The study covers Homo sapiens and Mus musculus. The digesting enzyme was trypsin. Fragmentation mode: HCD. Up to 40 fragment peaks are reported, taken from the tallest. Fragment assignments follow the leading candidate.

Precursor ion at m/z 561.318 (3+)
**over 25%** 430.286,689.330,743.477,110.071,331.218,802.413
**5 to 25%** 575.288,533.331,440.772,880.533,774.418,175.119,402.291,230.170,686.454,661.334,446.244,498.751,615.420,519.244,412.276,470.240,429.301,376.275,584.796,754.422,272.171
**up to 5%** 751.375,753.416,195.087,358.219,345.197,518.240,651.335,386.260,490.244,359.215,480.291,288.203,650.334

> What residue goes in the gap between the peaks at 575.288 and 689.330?
Spacing 114.042 -> asparagine (N), residue mass 114.043.

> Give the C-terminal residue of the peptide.
Arginine, R.

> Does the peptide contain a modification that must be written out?
Yes. Present: a TMT 6/10/11-plex tag on the N-terminus.

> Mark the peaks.
- 175.119: y1
- 288.203: y2
- 615.420: y5
- 686.454: y6
- 743.477: y7
- 880.533: y8
- 440.772: y8++
- 345.197: b1
- 446.244: b2
- 575.288: b3
- 689.330: b4
- 802.413: b5
- 470.240: b6++
- 498.751: b7++
- 584.796: b9++
- 754.422: b12++
- 661.334: a4
- 774.418: a5
- 195.087: int(HG)
- 110.071: H immonium
- 230.170: whole tag

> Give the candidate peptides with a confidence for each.
[TMT6plex]-DTENIHGATLLLR (99%)

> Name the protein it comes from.
Zinc finger ZZ-type and EF-hand domain-containing protein 1 (Zzef1, Q5SSH7, Mus musculus), residues 722 to 734.

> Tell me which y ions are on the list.
y1, y2, y5, y6, y7 and y8.